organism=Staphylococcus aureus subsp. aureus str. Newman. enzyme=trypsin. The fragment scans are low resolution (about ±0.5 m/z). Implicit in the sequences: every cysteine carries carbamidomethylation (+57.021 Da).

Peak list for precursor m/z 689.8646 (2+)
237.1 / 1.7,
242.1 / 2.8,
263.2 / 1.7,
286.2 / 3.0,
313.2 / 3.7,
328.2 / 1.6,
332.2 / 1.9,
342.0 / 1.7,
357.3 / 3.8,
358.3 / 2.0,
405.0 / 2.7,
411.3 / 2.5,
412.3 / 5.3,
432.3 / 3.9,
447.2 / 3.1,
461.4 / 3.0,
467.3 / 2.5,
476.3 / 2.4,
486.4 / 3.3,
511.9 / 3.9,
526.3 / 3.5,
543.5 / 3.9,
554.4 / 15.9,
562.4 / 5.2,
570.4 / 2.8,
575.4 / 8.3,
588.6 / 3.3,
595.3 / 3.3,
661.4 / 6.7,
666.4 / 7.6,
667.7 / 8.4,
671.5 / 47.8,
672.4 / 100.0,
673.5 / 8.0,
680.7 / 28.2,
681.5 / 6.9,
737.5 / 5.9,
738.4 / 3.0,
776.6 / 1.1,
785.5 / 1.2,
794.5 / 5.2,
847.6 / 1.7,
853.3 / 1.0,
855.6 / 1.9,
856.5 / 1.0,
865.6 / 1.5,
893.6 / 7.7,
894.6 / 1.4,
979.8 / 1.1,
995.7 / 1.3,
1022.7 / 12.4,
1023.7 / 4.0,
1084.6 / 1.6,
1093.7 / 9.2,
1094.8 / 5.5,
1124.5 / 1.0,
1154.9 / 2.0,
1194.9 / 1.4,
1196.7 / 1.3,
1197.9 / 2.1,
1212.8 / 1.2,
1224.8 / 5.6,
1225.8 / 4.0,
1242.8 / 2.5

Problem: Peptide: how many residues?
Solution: It has 13 residues.

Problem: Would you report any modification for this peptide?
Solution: Yes, the peptide is modified: a heavy SILAC label on R1 and a heavy SILAC label on K13.

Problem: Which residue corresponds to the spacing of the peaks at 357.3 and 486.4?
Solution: gap=129.1; residue=glutamate (E); residue mass=129.0

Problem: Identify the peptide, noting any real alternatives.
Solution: R(+10.01)QTQAAAGVEAMK(+8.01)
Confidence: 99%

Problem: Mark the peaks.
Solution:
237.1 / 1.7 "?",
242.1 / 2.8 "?",
263.2 / 1.7 "?",
286.2 / 3.0 "y2",
313.2 / 3.7 "?",
328.2 / 1.6 "?",
332.2 / 1.9 "?",
342.0 / 1.7 "?",
357.3 / 3.8 "y3",
358.3 / 2.0 "?",
405.0 / 2.7 "?",
411.3 / 2.5 "?",
412.3 / 5.3 "?",
432.3 / 3.9 "?",
447.2 / 3.1 "?",
461.4 / 3.0 "?",
467.3 / 2.5 "?",
476.3 / 2.4 "?",
486.4 / 3.3 "y4",
511.9 / 3.9 "?",
526.3 / 3.5 "?",
543.5 / 3.9 "?",
554.4 / 15.9 "?",
562.4 / 5.2 "?",
570.4 / 2.8 "?",
575.4 / 8.3 "?",
588.6 / 3.3 "?",
595.3 / 3.3 "b5",
661.4 / 6.7 "?",
666.4 / 7.6 "b6",
667.7 / 8.4 "?",
671.5 / 47.8 "?",
672.4 / 100.0 "?",
673.5 / 8.0 "?",
680.7 / 28.2 "prec-H2O++",
681.5 / 6.9 "?",
737.5 / 5.9 "b7",
738.4 / 3.0 "b7 13C",
776.6 / 1.1 "?",
785.5 / 1.2 "?",
794.5 / 5.2 "b8",
847.6 / 1.7 "?",
853.3 / 1.0 "?",
855.6 / 1.9 "?",
856.5 / 1.0 "?",
865.6 / 1.5 "?",
893.6 / 7.7 "b9",
894.6 / 1.4 "b9 13C",
979.8 / 1.1 "?",
995.7 / 1.3 "?",
1022.7 / 12.4 "b10",
1023.7 / 4.0 "b10 13C",
1084.6 / 1.6 "?",
1093.7 / 9.2 "b11",
1094.8 / 5.5 "b11 13C",
1124.5 / 1.0 "?",
1154.9 / 2.0 "?",
1194.9 / 1.4 "?",
1196.7 / 1.3 "?",
1197.9 / 2.1 "?",
1212.8 / 1.2 "?",
1224.8 / 5.6 "b12",
1225.8 / 4.0 "b12 13C",
1242.8 / 2.5 "?"

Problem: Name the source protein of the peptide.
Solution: Cell division protein FtsZ (ftsZ, P0A031), residues 143 to 155; the same sequence is also encoded elsewhere (other genes: 2).

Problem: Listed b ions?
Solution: b5, b6, b7, b8, b9, b10, b11 and b12.